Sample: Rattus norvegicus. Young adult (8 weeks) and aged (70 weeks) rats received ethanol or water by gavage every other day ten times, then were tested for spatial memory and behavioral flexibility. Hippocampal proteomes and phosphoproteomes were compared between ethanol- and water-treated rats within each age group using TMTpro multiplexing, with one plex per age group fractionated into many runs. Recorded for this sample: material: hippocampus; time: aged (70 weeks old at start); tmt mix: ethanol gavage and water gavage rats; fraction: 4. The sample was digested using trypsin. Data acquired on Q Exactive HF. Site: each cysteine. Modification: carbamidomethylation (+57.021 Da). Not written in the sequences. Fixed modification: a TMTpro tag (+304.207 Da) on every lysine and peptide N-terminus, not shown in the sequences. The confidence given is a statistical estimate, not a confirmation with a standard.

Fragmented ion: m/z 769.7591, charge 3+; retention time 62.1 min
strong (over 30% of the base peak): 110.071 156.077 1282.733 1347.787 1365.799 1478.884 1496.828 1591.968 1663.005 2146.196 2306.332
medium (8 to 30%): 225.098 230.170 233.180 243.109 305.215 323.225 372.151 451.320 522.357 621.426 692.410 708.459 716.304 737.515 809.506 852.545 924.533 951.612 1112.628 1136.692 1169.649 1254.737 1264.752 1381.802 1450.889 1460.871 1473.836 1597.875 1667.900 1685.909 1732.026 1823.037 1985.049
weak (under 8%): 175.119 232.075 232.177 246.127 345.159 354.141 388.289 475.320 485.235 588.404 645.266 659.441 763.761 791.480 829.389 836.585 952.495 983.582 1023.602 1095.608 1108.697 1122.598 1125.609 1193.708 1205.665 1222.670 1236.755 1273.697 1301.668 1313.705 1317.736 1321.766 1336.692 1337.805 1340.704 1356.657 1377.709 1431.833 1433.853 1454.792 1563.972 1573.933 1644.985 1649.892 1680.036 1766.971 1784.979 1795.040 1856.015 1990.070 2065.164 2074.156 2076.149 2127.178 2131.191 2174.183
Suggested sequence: KVDGQQTIIACIESH - firm
Modifications: only the fixed ones
Calculated mass: 2306.2550 Da
Mass error: +0.2 ppm
Explained intensity: 45%
Species: Rattus norvegicus
Specificity: one end was not made by the enzyme
Residues the ladder does not order: G4-Q5
Assignments: 156.077 [y1] | 243.109 [y2] | 372.151 [y3] | 485.235 [y4] | 645.266 [y5] | 716.304 [y6] | 829.389 [y7] | 1356.657 [y12] | 737.515 [b1] | 836.585 [b2] | 951.612 [b3] | 1136.692 [b5] | 1264.752 [b6] | 1365.799 [b7] | 1478.884 [b8] | 1591.968 [b9] | 1663.005 [b10] | 1823.037 [b11] | 2065.164 [b13] | 225.098 [y2-18] | 354.141 [y3-18] | 1347.787 [b7-18] | 1460.871 [b8-18] | 1644.985 [b10-18] | 1108.697 [a5] | 1236.755 [a6] | 1337.805 [a7] | 1450.889 [a8] | 1563.972 [a9] | 1795.040 [a11] | 763.761 [precursor-18^3] | 232.075 [internal AC] | 345.159 [internal IAC] | 110.071 [immonium H] | 305.215 [cleaved tag]